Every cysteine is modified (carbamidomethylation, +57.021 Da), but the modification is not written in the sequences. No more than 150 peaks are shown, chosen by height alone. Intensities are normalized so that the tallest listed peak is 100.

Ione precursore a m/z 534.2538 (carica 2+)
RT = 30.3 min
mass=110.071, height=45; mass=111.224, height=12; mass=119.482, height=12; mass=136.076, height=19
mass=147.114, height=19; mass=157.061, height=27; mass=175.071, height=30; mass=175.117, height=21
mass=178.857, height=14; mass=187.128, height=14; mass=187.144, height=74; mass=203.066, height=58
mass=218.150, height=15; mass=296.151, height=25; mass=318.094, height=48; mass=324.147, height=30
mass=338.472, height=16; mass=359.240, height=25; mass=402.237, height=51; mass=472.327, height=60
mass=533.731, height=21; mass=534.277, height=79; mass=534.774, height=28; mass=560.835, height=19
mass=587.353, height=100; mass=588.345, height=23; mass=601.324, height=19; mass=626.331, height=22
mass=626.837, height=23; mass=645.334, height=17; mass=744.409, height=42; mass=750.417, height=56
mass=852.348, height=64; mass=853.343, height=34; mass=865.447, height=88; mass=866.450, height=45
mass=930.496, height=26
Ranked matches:
#1 SDDYDLALR	near certain, 99%
Calculated mass: 1066.4931 Da
Mass error: -0.1 ppm
Matched intensity: 42%
Source protein: Transaldolase (tal, A0A0D8FYC5)
Residues: 55-63
Protein's organism: Ferrimicrobium acidiphilum
Specificity: one end was not made by the enzyme
Labelled peaks: 587.353 is y5 | 865.447 is y7 | 472.327 is y4 | 203.066 is b2 | 750.417 is y6 | 318.094 is b3 | 866.450 is y7 13C | 175.071 is a2 | 359.240 is y3 | 175.117 is y1 | 136.076 is imm Y

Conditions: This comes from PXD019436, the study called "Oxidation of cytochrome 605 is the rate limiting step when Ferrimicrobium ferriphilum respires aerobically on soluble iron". The sample was prepared from Ferrimicrobium acidiphilum DSM 19497. Experimental condition: strain: DSM 19497; material: cells. Protease: trypsin. The measurements used Orbitrap Fusion as the mass spectrometer and HCD for fragmentation.